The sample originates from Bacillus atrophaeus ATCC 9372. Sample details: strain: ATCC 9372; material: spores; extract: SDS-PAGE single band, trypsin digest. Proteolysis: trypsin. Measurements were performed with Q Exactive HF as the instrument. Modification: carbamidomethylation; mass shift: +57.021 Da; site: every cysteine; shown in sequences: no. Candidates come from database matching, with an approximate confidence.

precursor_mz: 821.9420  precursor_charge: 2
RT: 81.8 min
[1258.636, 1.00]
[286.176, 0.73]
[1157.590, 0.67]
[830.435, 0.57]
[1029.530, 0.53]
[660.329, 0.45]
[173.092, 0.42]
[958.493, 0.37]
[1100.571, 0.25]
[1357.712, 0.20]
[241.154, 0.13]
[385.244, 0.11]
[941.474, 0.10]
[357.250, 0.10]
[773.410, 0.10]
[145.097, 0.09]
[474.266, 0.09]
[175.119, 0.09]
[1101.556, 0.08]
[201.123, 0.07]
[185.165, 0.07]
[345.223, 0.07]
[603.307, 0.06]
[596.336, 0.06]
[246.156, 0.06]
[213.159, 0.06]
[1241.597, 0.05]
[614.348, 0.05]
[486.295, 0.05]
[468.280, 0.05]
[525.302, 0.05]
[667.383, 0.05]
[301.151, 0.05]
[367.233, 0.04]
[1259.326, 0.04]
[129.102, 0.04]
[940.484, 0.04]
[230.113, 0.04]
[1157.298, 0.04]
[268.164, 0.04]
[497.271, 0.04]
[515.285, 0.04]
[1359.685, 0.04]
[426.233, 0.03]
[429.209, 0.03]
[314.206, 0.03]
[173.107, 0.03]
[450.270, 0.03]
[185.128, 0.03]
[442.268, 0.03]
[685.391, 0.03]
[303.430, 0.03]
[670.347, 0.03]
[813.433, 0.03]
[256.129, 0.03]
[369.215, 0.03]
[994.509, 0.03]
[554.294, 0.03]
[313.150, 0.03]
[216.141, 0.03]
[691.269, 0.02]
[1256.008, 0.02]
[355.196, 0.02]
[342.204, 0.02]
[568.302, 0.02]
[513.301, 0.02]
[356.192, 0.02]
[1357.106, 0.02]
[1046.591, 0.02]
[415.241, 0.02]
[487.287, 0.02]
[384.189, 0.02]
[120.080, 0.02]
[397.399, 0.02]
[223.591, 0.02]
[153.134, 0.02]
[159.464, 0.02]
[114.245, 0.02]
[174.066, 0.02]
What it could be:
  TALVTGAAQGIGEEVAR (0.99)
Mods: none
Formula: C69H119N21O25
Theoretical neutral mass: 1641.8686 Da
Explained intensity: 84%
Source protein: 2,3-dihydro-2,3-dihydroxybenzoate dehydrogenase (BATR1942_13820, A0ABN3ZC78)
Organism: Bacillus atrophaeus
Neutral mass: 1641.869 Da
Peak annotations: 175.119 is y1 | 246.156 is y2 | 345.223 is y3 | 474.266 is y4 | 603.307 is y5 | 660.329 is y6 | 773.410 is y7 | 830.435 is y8 | 958.493 is y9 | 1029.530 is y10 | 1100.571 is y11 | 1157.590 is y12 | 1258.636 is y13 | 1357.712 is y14 | 173.092 is b2 | 286.176 is b3 | 385.244 is b4 | 486.295 is b5 | 614.348 is b7 | 685.391 is b8 | 940.484 is y9-18 | 941.474 is y9-17 | 670.347 is y14-18^2+ | 268.164 is b3-18 | 367.233 is b4-18 | 468.280 is b5-18 | 525.302 is b6-18 | 596.336 is b7-18 | 145.097 is a2 | 357.250 is a4 | 185.128 is int AL | 185.165 is int LV-28 | 201.123 is int VT | 213.159 is int LV | 230.113 is int TGA | 301.151 is int TGAA | 314.206 is int LVT | 356.192 is int QGIG